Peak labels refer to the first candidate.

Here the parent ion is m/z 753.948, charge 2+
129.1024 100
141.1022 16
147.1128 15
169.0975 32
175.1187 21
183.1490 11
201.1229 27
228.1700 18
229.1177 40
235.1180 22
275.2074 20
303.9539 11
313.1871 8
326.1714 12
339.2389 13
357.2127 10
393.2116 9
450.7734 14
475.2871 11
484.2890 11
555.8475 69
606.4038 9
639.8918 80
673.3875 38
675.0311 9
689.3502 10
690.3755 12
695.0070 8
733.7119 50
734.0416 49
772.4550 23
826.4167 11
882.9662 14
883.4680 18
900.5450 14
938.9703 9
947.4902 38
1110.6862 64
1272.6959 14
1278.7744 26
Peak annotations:
147.11: y1 +K
275.21: y2 +K
475.29: y4 +AE
673.39: y6 +PT
772.46: y7 +V
900.55: y8 +K
1110.69: y10 +PL
555.85: y10++
1278.77: y12 +PA
639.89: y12++
229.12: b2 +VE
326.17: b3 +P
129.10: y1-H2O
201.12: a2
141.10: int PA-CO
169.10: int PA
228.17: int KV
339.24: int PLK
Peptide: VEPAPLKVPTAEKK [very high]
Molecular formula: C69H119N17O20 | Explained intensity: 63% | Cleavages seen: 9 of 13 | From protein: Titin (Ttn, A2ASS6) | Location: 12709-12722 | Neutral mass: 1505.881 Da

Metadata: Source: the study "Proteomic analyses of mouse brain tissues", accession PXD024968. The analysed material came from Mus musculus. Proteins were cut into peptides with trypsin. Instrument used: Q Exactive HF. Fragmentation used: HCD.